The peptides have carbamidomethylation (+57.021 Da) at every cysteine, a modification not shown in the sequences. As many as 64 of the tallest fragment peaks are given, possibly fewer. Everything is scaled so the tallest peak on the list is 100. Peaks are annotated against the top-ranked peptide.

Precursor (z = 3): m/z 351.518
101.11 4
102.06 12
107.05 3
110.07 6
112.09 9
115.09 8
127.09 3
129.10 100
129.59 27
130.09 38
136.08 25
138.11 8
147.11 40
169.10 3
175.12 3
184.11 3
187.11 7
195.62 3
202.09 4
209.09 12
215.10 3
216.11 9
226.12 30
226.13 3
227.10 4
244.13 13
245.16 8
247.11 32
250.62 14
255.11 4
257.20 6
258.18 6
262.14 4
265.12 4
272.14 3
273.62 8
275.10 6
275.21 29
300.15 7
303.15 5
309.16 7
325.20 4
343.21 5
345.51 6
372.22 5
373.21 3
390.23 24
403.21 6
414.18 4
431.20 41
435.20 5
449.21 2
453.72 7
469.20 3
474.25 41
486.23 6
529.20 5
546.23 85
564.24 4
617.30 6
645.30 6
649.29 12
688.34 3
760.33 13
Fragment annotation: 147.11 -> y1 +K, 275.21 -> y2 +K, 138.11 -> y2++, 390.23 -> y3 +D, 195.62 -> y3++, 245.16 -> y4++ +V, 449.21 -> b3 +EYR, 564.24 -> b4 +D, 453.72 -> b7++ +VDK, 129.10 -> y1-H2O, 130.09 -> y1-NH3, 257.20 -> y2-H2O, 258.18 -> y2-NH3, 129.59 -> y2-NH3++, 372.22 -> y3-H2O, 373.21 -> y3-NH3, 187.11 -> y3-NH3++, 275.10 -> b2-H2O, 431.20 -> b3-H2O, 216.11 -> b3-H2O++, 546.23 -> b4-H2O, 273.62 -> b4-H2O++, 645.30 -> b5-H2O, 760.33 -> b6-H2O, 102.06 -> a1, 265.12 -> a2, 345.51 -> precursor-H2O+++, 215.10 -> DV internal, 244.13 -> DK internal, 272.14 -> RD internal, 435.20 -> YRD internal, 486.23 -> RDVD internal, 101.11 -> immonium K, 112.09 -> immonium R-NH3, 136.08 -> immonium Y
Peptide call: EYRDVDKK (secure, 99%)
Chemical formula: C45H73N13O16; Backbone bonds with an ion: 5 of 7; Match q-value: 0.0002; Protein match: Adenylyl cyclase-associated protein 1 (Cap1, P40124); Position in protein: 170-177

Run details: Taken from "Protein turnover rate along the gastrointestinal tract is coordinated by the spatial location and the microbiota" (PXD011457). Sample source (organism): Mus musculus. The sample: treatment: germ-free. The enzyme used for digestion was trypsin. The method of fragmentation was HCD.